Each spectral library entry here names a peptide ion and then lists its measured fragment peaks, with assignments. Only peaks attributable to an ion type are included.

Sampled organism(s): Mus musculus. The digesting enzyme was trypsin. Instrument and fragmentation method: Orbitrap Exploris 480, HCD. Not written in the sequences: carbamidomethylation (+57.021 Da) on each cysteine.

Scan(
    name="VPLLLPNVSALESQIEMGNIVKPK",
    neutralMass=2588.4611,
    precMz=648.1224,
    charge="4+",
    peak_list={129.102: (63.8, "y(1)-H2O"), 147.112: (29.0, "y(1)"), 169.134: (24.5, "a(2)"), 197.128: (25.6, "b(2)"), 244.165: (100.0, "y(2)"), 324.228: (43.7, "internal PLL"), 372.261: (42.3, "y(3)"), 423.295: (40.3, "b(4)"), 437.311: (48.0, "internal PLLL"), 471.330: (19.5, "y(4)"), 508.383: (24.7, "a(5)"), 536.379: (98.6, "b(5)"), 672.377: (25.5, "y(12)²⁺"), 747.476: (95.4, "b(7)"), 755.477: (39.3, "y(7)"), 869.482: (17.9, "y(8)-NH3"), 886.517: (42.6, "y(8)"), 1015.558: (67.9, "y(9)"), 1128.644: (35.6, "y(10)"), 1343.742: (18.9, "y(12)")}
)
Estimated confidence: firm

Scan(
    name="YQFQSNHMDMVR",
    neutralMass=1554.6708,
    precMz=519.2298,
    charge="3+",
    peak_list={110.071: (19.0, "imm. H"), 120.081: (100.0, "imm. F"), 136.076: (94.1, "imm. Y"), 158.092: (4.7, "y(1)-NH3"), 175.119: (31.6, "y(1)"), 292.128: (7.4, "b(2)"), 394.680: (5.5, "y(6)²⁺"), 405.224: (10.3, "y(3)"), 495.217: (4.7, "y(8)²⁺"), 550.737: (9.8, "y(9)-NH3²⁺"), 632.781: (4.9, "y(10)²⁺"), 651.294: (17.1, "y(5)"), 688.299: (6.6, "y(11)-NH3²⁺"), 788.351: (8.7, "y(6)"), 902.398: (5.2, "y(7)"), 989.428: (15.5, "y(8)")}
)
Estimated confidence: firm

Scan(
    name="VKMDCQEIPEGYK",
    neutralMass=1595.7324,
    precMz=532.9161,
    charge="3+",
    peak_list={129.102: (80.6, "y(1)-H2O"), 130.086: (15.4, "y(1)-NH3"), 133.043: (7.0, "imm. C(cam)"), 136.075: (13.7, "imm. Y"), 147.113: (30.7, "y(1)"), 284.124: (23.7, "internal PEG"), 297.149: (21.7, "y(5)²⁺"), 310.177: (7.1, "y(2)"), 367.198: (30.3, "y(3)"), 447.186: (13.7, "internal PEGY"), 474.240: (8.6, "b(4)"), 496.241: (18.8, "y(4)"), 593.292: (100.0, "y(5)"), 706.380: (11.3, "y(6)"), 762.319: (9.6, "b(6)"), 874.350: (7.2, "b(7)-NH3"), 891.369: (20.0, "b(7)")}
)
Estimated confidence: firm